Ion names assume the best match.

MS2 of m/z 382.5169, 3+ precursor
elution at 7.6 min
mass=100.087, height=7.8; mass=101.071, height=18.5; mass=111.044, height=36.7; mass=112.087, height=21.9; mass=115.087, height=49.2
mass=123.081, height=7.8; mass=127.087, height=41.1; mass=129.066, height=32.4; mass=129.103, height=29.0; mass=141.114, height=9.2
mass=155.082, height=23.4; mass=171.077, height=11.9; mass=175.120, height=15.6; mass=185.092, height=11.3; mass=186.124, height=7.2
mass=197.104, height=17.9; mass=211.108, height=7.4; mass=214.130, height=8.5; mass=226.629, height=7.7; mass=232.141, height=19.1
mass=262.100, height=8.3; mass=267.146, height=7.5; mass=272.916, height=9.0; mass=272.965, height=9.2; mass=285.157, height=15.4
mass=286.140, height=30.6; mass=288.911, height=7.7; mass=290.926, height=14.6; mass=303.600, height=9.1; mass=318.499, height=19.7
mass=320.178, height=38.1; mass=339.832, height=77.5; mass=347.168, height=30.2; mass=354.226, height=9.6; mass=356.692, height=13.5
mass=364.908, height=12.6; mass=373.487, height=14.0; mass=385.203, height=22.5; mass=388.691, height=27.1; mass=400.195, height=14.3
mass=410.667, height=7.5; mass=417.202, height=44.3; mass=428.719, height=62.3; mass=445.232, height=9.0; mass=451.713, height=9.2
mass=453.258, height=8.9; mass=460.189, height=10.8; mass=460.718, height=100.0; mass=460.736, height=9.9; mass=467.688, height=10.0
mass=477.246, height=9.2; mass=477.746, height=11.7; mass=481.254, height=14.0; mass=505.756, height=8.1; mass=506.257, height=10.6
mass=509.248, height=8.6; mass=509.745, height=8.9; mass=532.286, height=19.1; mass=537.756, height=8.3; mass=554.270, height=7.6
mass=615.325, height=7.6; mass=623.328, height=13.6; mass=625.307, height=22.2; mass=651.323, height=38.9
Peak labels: 175.120 y1, 232.141 y2, 347.168 y3, 532.286 y5, 388.691 y7^2, 417.202 y8^2, 460.718 y9^2, 509.248 y10^2, 339.832 y10^3, 537.756 y11^2, 129.066 b2, 400.195 b9^2, 214.130 y2-H2O, 615.325 y6-CH4SO, 356.692 y7-CH4SO^2, 385.203 y8-CH4SO^2, 428.719 y9-CH4SO^2, 451.713 y9-H2O^2, 477.246 y10-CH4SO^2, 505.756 y11-CH4SO^2, 101.071 a2, 112.087 Imm-R-NH3, 509.745 y10^2+i
Putative peptide: AGPSGPM(ox)GKDGR (prob. 80%); AGPSGP(ox)MGKDGR (prob. 15%)
Neutral mass: 1144.529 Da

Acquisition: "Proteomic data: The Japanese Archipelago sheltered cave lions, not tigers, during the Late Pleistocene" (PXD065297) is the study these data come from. Large felid subfossils from the Japanese Archipelago, long assumed to be tigers, were examined by ancient DNA, palaeoproteomics and radiocarbon dating to resolve their identity. Palaeoproteomics checked ancient bone peptides for lion- or tiger-diagnostic variants, using reference proteomes generated from bones of a modern museum lion and tiger; these runs are the modern reference specimens. Sample details: organism: Panthera tigris; material: bone; setting: modern museum specimen; extract: ammonium bicarbonate extraction, trypsin digestion. Digested with trypsin. The mass spectrometer used was Orbitrap Exploris 480, with HCD as the fragmentation method.